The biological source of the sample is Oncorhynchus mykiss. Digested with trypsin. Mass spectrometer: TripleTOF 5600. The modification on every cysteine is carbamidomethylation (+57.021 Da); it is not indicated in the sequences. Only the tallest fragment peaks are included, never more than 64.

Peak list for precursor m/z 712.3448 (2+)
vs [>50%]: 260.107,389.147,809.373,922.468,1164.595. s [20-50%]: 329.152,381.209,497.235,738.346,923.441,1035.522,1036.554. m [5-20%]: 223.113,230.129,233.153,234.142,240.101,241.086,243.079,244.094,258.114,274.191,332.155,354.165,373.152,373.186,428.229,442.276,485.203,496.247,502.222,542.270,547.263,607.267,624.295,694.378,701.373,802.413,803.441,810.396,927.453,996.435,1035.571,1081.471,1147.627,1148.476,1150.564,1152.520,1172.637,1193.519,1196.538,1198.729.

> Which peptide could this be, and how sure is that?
{"MQEILANQDFSK": "high, 99%"}

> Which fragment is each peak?
mz,ion
922.468,y8
1164.595,y10
809.373,y7
389.147,b3
260.107,b2
738.346,y6
381.209,y3
244.094,int QD
624.295,y5
243.079,b2-NH3
485.203,b4-NH3
496.247,y4
607.267,y5-NH3
234.142,y2

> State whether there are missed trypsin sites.
Missed sites: 0.

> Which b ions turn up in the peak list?
b2 and b3.